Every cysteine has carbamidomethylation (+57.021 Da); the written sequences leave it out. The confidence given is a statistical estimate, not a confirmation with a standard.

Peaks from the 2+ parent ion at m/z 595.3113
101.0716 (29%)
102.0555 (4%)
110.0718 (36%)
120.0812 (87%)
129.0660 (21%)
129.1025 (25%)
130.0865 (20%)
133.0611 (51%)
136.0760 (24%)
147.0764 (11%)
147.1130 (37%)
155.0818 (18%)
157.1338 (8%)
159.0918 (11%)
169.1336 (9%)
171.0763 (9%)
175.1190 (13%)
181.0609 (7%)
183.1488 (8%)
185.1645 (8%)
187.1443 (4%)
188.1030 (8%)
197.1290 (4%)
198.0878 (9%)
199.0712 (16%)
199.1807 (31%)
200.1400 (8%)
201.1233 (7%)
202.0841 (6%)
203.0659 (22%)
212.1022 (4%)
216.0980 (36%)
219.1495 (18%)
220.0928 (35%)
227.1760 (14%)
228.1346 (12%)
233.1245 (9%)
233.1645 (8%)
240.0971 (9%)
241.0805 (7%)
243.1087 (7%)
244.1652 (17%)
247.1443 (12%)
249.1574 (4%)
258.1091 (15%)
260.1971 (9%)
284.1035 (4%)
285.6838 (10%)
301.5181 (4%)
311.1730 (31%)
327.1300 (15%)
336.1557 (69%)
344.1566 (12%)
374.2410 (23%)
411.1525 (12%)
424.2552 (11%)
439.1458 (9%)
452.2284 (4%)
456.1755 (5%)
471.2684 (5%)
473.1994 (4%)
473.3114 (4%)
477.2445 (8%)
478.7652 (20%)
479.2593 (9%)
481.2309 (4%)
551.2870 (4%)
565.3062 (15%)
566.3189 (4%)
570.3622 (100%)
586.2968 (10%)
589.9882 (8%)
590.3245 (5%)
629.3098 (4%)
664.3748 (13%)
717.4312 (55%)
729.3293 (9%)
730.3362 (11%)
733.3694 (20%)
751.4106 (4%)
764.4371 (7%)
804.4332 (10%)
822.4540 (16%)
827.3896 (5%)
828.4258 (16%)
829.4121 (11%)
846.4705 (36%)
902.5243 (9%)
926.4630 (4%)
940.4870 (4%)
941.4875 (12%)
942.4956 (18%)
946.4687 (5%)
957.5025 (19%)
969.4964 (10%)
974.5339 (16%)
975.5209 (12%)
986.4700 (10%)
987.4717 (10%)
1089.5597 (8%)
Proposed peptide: TNQEFPVNIK [99%]
Precursor error: -4.9 ppm; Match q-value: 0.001; From protein: Cytosolic non-specific dipeptidase (RCJMB04_4l9, Q5ZLV5); Protein positions: 150-159; Residues whose order the peaks leave open: T1-N2
Peaks accounted for:
101.0716  imm Q
102.0555  imm E
120.0812  imm F
129.1025  y1-18
130.0865  y1-17
147.1130  y1
188.1030  a2
198.0878  b2-18
199.0712  b2-17
216.0980  b2
260.1971  y2
285.6838  y5^2
311.1730  PVN internal
327.1300  b3-17
344.1566  b3
374.2410  y3
424.2552  PVNI internal
456.1755  b4-17
473.1994  b4
473.3114  y4
478.7652  y8-18^2
479.2593  y8-17^2
570.3622  y5
717.4312  y6
846.4705  y7
957.5025  y8-17
974.5339  y8

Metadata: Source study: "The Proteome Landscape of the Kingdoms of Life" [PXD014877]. The sample: organism: Gallus gallus; fraction: high-pH fraction 7. The peptides come from proteins digested with trypsin. Instrument used: Q Exactive. Fragmentation used: HCD.